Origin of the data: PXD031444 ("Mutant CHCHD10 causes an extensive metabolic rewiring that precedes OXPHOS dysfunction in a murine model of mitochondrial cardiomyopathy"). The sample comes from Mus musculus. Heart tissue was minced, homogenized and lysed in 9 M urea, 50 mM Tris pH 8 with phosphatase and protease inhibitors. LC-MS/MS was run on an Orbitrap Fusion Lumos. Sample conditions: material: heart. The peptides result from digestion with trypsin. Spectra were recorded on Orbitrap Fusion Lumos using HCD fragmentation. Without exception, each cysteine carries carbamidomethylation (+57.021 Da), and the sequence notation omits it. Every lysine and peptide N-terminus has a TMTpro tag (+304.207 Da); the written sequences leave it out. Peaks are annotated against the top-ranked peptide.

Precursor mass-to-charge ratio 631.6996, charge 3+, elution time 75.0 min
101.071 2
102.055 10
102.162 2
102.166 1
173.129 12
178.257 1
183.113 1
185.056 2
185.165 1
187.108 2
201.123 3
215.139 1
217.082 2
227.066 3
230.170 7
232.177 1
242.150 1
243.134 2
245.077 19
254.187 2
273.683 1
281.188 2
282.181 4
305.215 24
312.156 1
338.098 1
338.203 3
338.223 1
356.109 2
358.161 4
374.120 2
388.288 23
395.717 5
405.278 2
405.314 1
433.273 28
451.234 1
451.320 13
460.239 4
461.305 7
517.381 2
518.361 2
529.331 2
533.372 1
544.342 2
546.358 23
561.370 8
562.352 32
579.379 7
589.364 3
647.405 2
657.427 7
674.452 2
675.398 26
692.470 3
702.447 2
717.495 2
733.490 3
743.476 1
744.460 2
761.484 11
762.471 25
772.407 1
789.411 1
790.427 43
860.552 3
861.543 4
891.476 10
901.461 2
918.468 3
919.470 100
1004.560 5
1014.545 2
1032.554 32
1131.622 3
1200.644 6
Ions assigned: -
Best match: no peptide assigned
Neutral mass: 1892.077 Da